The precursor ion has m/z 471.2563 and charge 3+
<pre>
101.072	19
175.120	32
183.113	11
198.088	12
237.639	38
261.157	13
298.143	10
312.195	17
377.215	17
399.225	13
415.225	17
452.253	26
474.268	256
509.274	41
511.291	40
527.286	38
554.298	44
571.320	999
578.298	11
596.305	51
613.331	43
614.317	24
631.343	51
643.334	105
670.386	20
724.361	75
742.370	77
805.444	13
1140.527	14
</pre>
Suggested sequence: TPLSAGSQVPPTTR, firm, 99%
Mods: none
Formula: C60H102N18O21
Mass error: +0.3 ppm
Share of listed intensity explained: 84%
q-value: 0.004
From protein: Carbohydrate binding domain cbm49 protein (ACA1_245650, L8GK98)
Location: 265-278
Species: Acanthamoeba castellanii
Precursor neutral mass: 1410.747 Da
Order not shown by the fragments: T1-L3, A5-G6
Peak annotations:
  101.072 imm. Q
  175.120 y1
  237.639 y4^2
  312.195 b3
  377.215 y3
  399.225 b4
  452.253 b5-H2O
  474.268 y4
  509.274 b6-H2O
  527.286 b6
  554.298 y5-NH3
  571.320 y5
  596.305 b7-H2O
  614.317 b7
  670.386 y6
  724.361 b8-H2O
  742.370 b8

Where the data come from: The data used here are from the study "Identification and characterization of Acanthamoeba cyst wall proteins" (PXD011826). Derived from Acanthamoeba castellanii str. Neff. The sample: strain: Neff; material: purified mature cyst walls. Proteolysis: trypsin.